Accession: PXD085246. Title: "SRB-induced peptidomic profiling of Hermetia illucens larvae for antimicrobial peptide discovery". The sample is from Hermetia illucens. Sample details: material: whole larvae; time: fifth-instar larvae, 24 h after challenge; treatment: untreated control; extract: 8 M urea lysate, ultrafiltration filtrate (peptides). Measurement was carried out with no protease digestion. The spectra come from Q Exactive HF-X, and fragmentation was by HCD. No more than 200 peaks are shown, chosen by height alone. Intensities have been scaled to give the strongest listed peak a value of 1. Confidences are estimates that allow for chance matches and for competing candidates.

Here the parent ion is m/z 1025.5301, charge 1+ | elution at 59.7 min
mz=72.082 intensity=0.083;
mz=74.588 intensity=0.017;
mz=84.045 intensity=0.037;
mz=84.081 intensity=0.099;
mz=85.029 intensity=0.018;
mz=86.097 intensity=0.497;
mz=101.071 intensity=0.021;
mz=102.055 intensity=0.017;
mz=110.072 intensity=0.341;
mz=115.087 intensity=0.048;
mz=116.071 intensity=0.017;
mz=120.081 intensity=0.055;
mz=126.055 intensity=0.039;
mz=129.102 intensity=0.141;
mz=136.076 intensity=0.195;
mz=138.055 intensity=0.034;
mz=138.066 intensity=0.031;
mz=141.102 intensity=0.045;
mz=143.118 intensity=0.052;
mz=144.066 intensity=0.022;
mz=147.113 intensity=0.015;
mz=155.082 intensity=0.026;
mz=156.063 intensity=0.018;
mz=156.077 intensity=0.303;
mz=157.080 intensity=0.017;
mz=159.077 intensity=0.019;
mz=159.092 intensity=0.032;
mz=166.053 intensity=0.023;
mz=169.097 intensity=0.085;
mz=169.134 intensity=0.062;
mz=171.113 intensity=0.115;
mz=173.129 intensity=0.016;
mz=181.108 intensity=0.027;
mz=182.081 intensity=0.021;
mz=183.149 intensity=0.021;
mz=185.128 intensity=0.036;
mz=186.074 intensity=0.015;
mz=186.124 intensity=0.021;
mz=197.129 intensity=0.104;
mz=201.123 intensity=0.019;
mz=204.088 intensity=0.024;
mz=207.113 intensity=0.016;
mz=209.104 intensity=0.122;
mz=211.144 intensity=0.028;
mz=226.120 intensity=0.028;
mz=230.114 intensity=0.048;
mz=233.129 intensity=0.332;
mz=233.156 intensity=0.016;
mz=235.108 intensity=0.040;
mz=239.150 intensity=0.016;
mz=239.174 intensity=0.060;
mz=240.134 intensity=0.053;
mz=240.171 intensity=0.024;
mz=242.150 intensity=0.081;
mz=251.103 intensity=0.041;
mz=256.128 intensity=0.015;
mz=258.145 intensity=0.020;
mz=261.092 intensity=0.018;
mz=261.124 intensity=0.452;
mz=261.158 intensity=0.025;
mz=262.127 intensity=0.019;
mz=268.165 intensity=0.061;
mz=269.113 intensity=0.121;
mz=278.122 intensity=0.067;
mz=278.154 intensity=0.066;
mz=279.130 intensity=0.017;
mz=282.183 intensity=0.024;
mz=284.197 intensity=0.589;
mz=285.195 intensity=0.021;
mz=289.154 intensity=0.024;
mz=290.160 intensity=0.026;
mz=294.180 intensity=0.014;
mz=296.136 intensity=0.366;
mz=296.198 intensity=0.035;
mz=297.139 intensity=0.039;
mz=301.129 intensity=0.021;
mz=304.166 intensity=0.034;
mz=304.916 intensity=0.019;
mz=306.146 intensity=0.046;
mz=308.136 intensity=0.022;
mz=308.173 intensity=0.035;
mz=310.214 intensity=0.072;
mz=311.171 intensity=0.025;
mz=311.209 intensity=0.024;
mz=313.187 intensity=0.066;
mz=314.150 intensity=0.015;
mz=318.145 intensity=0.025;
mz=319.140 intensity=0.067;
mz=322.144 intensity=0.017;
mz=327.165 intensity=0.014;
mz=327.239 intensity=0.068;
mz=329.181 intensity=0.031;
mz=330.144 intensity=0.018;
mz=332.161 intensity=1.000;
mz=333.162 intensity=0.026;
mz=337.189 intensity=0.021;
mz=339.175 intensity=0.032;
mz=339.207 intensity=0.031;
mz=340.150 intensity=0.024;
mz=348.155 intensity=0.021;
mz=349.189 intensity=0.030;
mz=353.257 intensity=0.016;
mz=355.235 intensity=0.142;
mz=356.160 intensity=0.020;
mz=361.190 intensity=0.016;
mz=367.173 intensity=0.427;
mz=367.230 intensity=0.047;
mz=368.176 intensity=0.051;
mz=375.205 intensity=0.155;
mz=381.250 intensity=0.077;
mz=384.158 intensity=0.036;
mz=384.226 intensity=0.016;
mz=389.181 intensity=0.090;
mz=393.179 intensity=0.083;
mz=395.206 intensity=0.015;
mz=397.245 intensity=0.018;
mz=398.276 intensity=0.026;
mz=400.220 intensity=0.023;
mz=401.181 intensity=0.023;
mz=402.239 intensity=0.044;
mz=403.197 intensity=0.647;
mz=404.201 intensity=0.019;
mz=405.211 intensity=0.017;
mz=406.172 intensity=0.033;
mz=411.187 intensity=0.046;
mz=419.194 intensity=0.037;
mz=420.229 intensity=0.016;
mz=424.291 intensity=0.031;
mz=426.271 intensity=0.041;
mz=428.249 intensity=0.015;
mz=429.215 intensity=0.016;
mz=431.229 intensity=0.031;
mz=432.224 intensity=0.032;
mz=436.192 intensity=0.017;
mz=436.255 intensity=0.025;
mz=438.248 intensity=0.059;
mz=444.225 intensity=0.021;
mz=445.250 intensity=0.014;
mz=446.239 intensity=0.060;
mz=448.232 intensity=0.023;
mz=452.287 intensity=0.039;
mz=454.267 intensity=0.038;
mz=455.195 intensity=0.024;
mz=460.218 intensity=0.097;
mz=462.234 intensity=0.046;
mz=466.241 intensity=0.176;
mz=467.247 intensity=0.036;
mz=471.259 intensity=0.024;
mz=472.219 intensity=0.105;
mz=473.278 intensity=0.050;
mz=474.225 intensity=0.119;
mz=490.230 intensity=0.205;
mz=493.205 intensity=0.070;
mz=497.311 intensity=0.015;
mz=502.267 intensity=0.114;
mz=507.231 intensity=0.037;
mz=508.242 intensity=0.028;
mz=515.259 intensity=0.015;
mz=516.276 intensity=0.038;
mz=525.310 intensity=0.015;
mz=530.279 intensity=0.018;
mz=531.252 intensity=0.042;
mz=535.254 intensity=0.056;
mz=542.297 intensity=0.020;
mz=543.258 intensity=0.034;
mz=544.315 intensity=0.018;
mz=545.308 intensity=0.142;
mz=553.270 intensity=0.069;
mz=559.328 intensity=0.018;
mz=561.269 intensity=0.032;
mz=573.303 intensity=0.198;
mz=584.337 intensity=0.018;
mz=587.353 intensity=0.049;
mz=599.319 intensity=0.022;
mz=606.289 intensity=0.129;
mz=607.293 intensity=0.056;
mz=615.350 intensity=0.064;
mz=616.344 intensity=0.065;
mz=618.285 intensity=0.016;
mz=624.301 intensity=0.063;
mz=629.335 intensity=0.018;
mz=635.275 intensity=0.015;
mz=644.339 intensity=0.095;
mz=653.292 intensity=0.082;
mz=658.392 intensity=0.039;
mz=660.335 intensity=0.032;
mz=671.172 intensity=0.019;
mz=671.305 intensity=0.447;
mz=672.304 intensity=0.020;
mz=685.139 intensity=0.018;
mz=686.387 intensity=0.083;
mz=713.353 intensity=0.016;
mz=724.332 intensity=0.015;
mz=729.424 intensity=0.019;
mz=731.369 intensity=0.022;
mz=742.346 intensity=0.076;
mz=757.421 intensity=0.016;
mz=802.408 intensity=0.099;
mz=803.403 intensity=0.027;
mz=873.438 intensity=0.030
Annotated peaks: 332.161 int(APY), 403.197 int(APYA), 284.197 b(3), 86.097 imm L/I, 671.305 y(6), 490.230 int(PYAAS), 136.076 imm Y, 355.235 b(4), 269.113 y(2), 171.113 b(2), 686.387 b(7), 393.179 y(4)-H2O, 653.292 y(6)-H2O, 742.346 y(7), 327.239 a(4), 615.350 b(6), 143.118 a(2), 587.353 a(6), 230.114 int(AAS), 306.146 int(YAA), 411.187 y(4), 251.103 y(2)-H2O, 452.287 b(5), 658.392 a(7), 424.291 a(5), 333.162 int(APY) isotope, 282.183 int(IAP), 340.150 y(3), 182.081 y(1), 672.304 y(6) isotope, 404.201 int(APYA) isotope, 757.421 b(8), 724.332 y(7)-H2O
Suggested sequence: GIIAPYAASY
Estimated probability: 0.99
Also possible: nothing close
Calculated monoisotopic mass: 1024.5229 Da | Cleavages seen: 8 of 9 | Taxon: Hermetia illucens | Order not fixed by the main ion series: G1-I2